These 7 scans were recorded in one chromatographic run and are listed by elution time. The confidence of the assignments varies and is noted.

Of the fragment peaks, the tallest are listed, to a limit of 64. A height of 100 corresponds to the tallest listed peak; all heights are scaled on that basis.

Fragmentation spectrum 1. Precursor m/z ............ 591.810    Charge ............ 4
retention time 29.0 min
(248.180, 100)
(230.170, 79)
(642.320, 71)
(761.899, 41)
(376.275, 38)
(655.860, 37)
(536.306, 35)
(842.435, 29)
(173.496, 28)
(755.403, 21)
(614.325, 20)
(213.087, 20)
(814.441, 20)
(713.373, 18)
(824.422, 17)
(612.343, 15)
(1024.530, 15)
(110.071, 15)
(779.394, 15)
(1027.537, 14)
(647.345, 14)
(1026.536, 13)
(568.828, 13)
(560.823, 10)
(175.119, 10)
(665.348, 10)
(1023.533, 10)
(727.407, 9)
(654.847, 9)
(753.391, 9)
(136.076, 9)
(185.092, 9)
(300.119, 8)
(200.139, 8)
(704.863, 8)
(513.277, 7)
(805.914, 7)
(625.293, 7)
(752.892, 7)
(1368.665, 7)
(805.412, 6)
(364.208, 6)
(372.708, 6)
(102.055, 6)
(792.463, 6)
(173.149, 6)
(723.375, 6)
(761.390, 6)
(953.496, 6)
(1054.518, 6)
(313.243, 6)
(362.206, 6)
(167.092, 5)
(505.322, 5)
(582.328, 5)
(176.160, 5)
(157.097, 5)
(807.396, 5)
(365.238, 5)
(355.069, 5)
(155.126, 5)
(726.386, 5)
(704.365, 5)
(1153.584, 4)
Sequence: NLREEISPDSSK[TMT6plex]NEC[Carbamidomethyl]K[TMT6plex]
Assignment confidence: near certain
Molecular formula: C92[13C]8H168N26[15N]2O35S
Share of listed intensity explained: 63%
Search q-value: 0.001
Residues whose order the peaks leave open: N1-E4
Peak annotations: 102.06 E immonium; 157.10 internal-SP-CO; 185.09 internal-SP; 200.14 a2; 213.09 internal-PD; 230.17 cleaved tag; 300.12 internal-SPD; 376.28 y1; 513.28 b4; 536.31 y2; 568.83 y5^2; 612.34 y6^2; 614.33 a5; 625.29 b5-NH3; 642.32 b5; 655.86 y7^2; 665.35 y3; 704.37 y8-H2O^2; 704.86 y8-NH3^2; 713.37 y8^2; 727.41 a6; 752.89 y9-H2O^2; 753.39 y9-NH3^2; 755.40 b6; 761.90 y9^2; 779.39 y4; 805.41 y10^2; 805.91 y10^2 isotope; 814.44 a7; 824.42 b7-H2O; 842.44 b7; 1054.52 b9

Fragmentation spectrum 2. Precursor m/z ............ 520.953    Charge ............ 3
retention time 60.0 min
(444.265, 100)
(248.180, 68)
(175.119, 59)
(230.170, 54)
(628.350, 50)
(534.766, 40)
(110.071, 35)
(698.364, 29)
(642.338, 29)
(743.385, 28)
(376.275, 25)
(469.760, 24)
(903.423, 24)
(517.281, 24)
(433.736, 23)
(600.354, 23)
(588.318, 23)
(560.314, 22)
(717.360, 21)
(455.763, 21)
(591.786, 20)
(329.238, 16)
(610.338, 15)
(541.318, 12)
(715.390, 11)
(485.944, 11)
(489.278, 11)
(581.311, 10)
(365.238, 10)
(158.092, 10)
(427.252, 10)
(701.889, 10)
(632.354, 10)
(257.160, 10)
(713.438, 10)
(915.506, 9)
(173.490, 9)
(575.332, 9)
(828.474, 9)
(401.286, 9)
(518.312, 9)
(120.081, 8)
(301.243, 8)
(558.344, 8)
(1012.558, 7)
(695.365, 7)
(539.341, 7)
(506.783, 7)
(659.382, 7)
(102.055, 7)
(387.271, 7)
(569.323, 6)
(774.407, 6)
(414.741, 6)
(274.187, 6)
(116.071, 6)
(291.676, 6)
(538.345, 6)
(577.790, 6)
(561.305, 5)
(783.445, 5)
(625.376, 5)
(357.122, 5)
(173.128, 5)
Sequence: [TMT6plex]-VDPSIM[Carbamidomethyl]GGMIVR
Assignment confidence: likely
Peak annotations: 158.09 y1-NH3; 175.12 y1; 230.17 cleaved tag; 257.16 y2-NH3; 274.19 y2; 301.24 a1; 329.24 b1; 387.27 y3; 444.27 b2; 518.31 y4; 541.32 b3; 575.33 y5; 600.35 a4; 610.34 b4-H2O; 628.35 b4; 632.35 y6

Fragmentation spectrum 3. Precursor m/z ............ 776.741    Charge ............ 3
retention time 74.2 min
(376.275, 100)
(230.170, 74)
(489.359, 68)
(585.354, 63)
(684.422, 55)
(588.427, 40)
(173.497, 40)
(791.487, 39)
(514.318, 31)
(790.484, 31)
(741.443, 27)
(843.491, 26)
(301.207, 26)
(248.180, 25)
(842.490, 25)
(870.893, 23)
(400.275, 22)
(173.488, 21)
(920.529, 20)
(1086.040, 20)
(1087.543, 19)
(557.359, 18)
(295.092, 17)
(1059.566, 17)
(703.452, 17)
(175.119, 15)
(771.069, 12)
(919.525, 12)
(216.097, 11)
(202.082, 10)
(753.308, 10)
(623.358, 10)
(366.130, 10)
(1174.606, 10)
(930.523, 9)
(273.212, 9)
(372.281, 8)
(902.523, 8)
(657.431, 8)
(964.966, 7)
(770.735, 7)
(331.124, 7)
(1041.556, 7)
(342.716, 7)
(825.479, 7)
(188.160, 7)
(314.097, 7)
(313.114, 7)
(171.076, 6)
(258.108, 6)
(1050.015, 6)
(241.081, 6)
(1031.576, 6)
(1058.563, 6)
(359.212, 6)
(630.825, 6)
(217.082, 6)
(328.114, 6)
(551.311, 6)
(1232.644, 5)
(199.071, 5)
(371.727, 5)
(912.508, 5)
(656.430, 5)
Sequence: [TMT6plex]-AVNAVGTSENSQESDVIK[TMT6plex] + a sodium ion in place of a proton (+21.982 Da) (site open)
Assignment confidence: very likely
Peak annotations: 199.07 internal-SE-H2O; 202.08 internal-NS; 216.10 internal-SQ; 217.08 internal-SE; 230.17 cleaved tag; 273.21 a1; 301.21 b1; 313.11 internal-SEN-H2O; 331.12 internal-SEN; 372.28 a2; 376.28 y1; 400.28 b2; 489.36 y2; 514.32 b3; 557.36 a4; 585.35 b4; 588.43 y3; 656.43 a5; 684.42 b5; 703.45 y4; 741.44 b6; 770.74 p-H2O^3; 771.07 p-NH3^3; 790.48 y5; 842.49 b7; 843.49 b7 isotope; 964.97 y16^2; 1058.56 b9

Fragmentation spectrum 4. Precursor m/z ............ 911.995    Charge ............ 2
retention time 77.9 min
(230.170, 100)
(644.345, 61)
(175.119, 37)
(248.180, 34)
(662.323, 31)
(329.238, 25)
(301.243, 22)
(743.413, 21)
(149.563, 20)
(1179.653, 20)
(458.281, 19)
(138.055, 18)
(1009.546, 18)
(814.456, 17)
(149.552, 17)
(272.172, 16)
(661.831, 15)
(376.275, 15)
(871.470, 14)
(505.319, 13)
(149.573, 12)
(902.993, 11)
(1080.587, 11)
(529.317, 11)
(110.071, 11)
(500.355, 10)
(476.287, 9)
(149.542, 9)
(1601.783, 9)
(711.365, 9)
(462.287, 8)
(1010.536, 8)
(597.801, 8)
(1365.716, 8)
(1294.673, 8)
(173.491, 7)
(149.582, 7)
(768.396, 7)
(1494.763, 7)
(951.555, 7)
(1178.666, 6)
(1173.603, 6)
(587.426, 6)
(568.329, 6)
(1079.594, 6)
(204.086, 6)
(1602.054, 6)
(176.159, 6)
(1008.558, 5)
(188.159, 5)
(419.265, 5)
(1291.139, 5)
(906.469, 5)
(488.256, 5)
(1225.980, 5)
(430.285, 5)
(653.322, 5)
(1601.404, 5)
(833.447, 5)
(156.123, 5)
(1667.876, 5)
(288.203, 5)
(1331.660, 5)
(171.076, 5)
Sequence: [TMT6plex]-VEADVAGHGQ[Deamidated]EVLIR
Assignment confidence: very likely
Molecular formula: C76[13C]4H132N21[15N]O26
Share of listed intensity explained: 58%
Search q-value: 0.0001
Residues whose order the peaks leave open: H8-Q10, V12-L13
Peak annotations: 110.07 H immonium; 175.12 y1; 230.17 cleaved tag; 288.20 y2; 301.24 a1; 329.24 b1; 430.29 a2; 458.28 b2; 500.36 y4; 529.32 b3; 597.80 b10^2; 644.35 b4; 653.32 b11-H2O^2; 662.32 b11^2; 743.41 b5; 768.40 b13^2; 814.46 b6; 871.47 b7; 902.99 p-H2O^2; 1009.55 y9; 1080.59 y10; 1179.65 y11; 1294.67 y12; 1365.72 y13; 1494.76 y14

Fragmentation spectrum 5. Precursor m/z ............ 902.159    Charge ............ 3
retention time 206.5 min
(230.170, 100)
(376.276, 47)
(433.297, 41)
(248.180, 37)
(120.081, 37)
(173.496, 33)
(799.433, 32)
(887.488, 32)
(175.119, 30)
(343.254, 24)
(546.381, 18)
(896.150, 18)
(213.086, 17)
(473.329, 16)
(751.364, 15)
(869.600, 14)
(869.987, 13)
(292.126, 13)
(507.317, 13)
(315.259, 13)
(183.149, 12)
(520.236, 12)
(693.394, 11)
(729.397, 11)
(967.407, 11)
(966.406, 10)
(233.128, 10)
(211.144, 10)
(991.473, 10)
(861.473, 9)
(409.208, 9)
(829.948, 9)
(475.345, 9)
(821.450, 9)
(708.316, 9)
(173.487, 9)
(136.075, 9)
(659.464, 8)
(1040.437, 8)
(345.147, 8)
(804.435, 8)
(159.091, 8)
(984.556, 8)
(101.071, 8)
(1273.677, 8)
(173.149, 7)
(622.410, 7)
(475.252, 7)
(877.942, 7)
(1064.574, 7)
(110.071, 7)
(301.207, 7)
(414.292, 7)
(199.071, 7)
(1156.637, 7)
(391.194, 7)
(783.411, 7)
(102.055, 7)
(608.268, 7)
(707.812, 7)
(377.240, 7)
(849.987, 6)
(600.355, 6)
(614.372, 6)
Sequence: [TMT6plex]-LQEEIQLK[TMT6plex]EEAENN[Deamidated]LAAFR
Assignment confidence: long shot
Lower-ranked matches: [TMT6plex]-LQEEIQLK[TMT6plex]EEAEN[Deamidated]NLAAFR (long shot); [TMT6plex]-LQEEIQLK[TMT6plex]EEAENNLAAFR with an M+1 precursor (long shot)
Peak annotations, taking the likeliest candidate: 101.07 Q immonium; 102.06 E immonium; 120.08 F immonium; 175.12 y1; 230.17 cleaved tag; 315.26 a1; 343.25 b1; 600.36 b3; 729.40 b4; 849.99 b10^2; 896.15 p-H2O^3

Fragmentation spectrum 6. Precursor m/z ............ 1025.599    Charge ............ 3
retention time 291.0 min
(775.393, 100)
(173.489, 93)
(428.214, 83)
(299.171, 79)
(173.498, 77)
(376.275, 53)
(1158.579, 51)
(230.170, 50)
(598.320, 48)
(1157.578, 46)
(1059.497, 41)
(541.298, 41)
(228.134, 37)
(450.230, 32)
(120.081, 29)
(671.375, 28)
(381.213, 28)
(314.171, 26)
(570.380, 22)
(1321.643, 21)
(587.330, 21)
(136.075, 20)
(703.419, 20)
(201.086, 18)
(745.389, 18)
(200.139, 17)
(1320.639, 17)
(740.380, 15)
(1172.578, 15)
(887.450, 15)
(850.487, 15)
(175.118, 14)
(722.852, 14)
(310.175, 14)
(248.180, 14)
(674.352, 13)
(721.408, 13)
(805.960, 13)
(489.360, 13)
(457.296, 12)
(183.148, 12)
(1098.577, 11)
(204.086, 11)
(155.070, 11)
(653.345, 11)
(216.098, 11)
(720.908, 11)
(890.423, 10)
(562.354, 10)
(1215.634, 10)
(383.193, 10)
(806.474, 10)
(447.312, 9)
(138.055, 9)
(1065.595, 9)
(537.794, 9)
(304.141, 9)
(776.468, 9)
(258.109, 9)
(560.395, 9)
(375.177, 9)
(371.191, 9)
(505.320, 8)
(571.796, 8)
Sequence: [TMT6plex]-K[TMT6plex]DEDQVPAVVAFSQGVVGLIWK[TMT6plex] with an M+2 precursor
Assignment confidence: likely
Peak annotations: 120.08 F immonium; 230.17 cleaved tag; 376.28 y1; 537.79 b5^2; 562.35 y2; 587.33 b6^2; 671.38 b8^2; 720.91 b9^2; 721.41 b9^2 isotope; 805.96 b11^2

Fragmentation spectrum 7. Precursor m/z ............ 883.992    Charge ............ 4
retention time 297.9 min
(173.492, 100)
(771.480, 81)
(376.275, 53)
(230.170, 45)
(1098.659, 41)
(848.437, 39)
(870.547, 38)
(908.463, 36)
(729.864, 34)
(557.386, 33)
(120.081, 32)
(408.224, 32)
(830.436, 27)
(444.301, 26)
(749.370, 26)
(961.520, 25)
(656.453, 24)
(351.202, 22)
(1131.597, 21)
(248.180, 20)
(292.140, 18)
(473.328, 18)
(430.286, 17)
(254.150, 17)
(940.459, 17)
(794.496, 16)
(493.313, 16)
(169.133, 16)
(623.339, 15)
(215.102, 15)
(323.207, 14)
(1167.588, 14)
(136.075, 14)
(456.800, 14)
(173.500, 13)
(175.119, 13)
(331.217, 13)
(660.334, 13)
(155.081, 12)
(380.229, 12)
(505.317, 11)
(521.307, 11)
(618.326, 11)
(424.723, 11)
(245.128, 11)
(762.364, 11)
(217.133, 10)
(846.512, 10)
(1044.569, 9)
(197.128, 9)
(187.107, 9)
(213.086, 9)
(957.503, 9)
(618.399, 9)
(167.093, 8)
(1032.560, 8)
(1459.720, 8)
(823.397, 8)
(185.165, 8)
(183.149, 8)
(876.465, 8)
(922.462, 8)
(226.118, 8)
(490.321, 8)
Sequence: [TMT6plex]-TIIVDVLDVPGPVGIPFLPH[Carbamidomethyl]NLTTDSC[Carbamidomethyl]K[TMT6plex]
Assignment confidence: toss-up
Peak annotations: 120.08 F immonium; 230.17 cleaved tag; 254.15 internal-VPG; 331.22 b1; 351.20 internal-VPGP; 376.28 y1; 408.22 internal-PGPVG; 444.30 b2; 521.31 internal-PGPVGI; 557.39 b3; 623.34 y3; 656.45 b4; 729.86 y10^2; 771.48 b5; 870.55 b6; 908.46 y13^2; 940.46 y6; 1098.66 b8; 1167.59 y8

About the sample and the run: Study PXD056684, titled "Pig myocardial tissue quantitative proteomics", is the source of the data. Sample source (organism): Sus scrofa domesticus. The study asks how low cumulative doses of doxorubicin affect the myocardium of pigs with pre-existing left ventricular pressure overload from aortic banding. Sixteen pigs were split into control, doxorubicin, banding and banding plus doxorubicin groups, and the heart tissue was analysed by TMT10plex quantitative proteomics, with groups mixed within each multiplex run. Sample details: strain: Large White; material: myocardial tissue. The digest was prepared with trypsin. Acquisition: HCD on Orbitrap Fusion.